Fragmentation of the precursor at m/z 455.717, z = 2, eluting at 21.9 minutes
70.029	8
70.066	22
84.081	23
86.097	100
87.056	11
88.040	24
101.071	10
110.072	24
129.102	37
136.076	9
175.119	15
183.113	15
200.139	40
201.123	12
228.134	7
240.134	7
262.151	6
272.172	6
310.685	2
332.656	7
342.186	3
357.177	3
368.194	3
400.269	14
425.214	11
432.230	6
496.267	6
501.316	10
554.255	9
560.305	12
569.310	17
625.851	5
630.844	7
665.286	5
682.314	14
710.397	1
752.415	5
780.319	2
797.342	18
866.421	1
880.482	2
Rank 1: IDQEYSR
Match probability: 99%
Modifications: none; Chemical formula: C38H59N11O15; Calculated mass: 909.4192 Da; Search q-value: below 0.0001; From protein: Disks large homolog 5 (Dlg5, E9Q9R9); Stretches of unproven order: none
Explained peaks:
* 86.10 = immonium L/I
* 88.04 = immonium D
* 101.07 = immonium Q
* 136.08 = immonium Y
* 175.12 = y1+
* 201.12 = a2+
* 262.15 = y2+
* 332.66 = y5-H2O++
* 357.18 = b3+
* 425.21 = y3+
* 554.26 = y4+
* 665.29 = y5-NH3+
* 682.31 = y5+
* 780.32 = y6-NH3+
* 797.34 = y6+

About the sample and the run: Taxonomy: Mus musculus. Sample details: material: nuclear extract; extract: GFP-trap immunoprecipitate. Cleaved with trypsin. The fragmentation method was HCD, and the measurements were made on Q Exactive HF-X.